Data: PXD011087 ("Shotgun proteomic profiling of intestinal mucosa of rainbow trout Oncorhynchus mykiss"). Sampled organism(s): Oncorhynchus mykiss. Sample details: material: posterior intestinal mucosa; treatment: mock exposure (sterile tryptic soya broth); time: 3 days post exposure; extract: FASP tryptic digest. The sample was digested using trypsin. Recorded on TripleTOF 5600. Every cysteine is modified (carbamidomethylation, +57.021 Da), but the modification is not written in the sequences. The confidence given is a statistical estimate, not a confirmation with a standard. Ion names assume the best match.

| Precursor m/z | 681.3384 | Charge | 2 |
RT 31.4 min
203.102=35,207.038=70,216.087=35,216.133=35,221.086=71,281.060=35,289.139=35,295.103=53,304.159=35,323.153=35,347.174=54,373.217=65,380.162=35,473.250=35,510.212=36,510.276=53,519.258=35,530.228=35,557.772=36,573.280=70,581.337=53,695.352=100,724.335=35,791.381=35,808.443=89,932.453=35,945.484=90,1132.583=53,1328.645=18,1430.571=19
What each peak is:
373.217 y3
510.276 y4
695.352 y6
808.443 y7
945.484 y8
473.250 y8 2+
557.772 y9-NH3 2+
203.102 a2
Interpretation: TEWHLNAHPTR [99%]
Monoisotopic mass: 1360.6636 Da | Precursor mass error: -1.0 ppm | Matched intensity: 35% | Bonds covered: 5 of 10 | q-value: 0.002 | Measured neutral mass: 1360.662 Da